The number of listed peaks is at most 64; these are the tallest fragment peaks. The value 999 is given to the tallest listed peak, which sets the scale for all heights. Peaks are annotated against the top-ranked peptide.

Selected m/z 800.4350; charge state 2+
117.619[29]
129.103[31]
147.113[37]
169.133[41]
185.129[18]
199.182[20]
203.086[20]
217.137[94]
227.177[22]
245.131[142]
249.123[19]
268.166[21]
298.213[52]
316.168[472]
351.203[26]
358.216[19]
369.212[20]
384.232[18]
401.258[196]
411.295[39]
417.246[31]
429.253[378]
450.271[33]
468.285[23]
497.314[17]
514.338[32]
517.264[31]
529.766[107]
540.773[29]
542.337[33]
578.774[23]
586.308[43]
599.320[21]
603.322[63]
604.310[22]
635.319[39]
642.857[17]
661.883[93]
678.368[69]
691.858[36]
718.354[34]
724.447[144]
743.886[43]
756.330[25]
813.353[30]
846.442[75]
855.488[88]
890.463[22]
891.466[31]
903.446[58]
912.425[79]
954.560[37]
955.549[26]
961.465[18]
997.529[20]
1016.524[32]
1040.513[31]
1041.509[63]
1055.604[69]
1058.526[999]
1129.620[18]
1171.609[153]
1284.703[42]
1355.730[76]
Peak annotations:
147.113 y1
417.246 y4
603.322 y5
718.354 y6
846.442 y7
961.465 y8
1058.526 y9
529.766 y9++
1171.609 y10
586.308 y10++
1284.703 y11
642.857 y11++
1355.730 y12
678.368 y12++
743.886 y13++
245.131 b2
316.168 b3
429.253 b4
542.337 b5
997.529 b9
129.103 y1-H2O
1040.513 y9-H2O
1041.509 y9-NH3
217.137 a2
401.258 a4
514.338 a5
185.129 internal AL
199.182 internal LI-CO
203.086 internal MA
227.177 internal LI
298.213 internal ALI
756.330 internal PDKDWN
Matches: {"IMALIPDKDWNGVK": "99%"}
Theoretical neutral mass: 1598.8490 Da
Explained intensity: 74%
Source protein: Tetratricopeptide repeat protein (Amuc_0543, B2UP11)
Protein's organism: Akkermansia muciniphila
Neutral mass: 1598.855 Da
Further peaks fit a co-eluting peptide: EFPGLTVMPVAPGKR (2+, m/z 799.94): y7 724.447, y8 855.488, y9 954.560, y10 1055.604

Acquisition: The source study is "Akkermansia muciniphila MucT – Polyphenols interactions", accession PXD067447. Sampled organism(s): Akkermansia muciniphila ATCC BAA-835. Recorded for this sample: strain: MucT (ATCC BAA-835); material: cells; medium: basal medium; treatment: vehicle control; time: 12 h. Peptides were produced with trypsin as the protease. Fragmentation by HCD; spectra measured on Orbitrap Exploris 480.